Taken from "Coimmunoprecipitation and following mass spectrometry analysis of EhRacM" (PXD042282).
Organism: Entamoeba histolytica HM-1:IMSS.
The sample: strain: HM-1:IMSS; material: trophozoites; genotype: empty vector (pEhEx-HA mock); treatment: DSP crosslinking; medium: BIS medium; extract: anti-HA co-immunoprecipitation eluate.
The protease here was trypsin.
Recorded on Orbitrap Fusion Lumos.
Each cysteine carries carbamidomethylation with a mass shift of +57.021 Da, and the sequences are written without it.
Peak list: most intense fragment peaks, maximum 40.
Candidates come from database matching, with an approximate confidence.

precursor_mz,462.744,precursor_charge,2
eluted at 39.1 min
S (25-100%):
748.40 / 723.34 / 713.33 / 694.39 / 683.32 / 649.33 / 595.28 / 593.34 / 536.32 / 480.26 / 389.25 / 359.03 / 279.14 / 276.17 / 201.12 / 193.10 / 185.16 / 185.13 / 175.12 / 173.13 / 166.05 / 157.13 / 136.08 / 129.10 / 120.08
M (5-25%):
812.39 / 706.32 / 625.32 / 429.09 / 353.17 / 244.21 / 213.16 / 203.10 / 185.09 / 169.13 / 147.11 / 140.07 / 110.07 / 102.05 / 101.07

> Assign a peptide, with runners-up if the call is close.
#1 ETTGFITR, probability 0.99

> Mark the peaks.
a1	102.05
immonium F	120.08
y1	175.12
a2	203.10
y2	276.17
y3	389.25
y4	536.32
y5	593.34
y6	694.39

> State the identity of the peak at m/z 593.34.
The peak at m/z 593.34 comes from y5, that is, the last 5 residues (GFITR), charge 1+.

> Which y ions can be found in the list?
y1, y2, y3, y4, y5 and y6.

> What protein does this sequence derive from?
ATP-binding cassette protein, putative (EHI_047760, B1N459), residues 463 to 470.

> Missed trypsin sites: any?
No site was missed.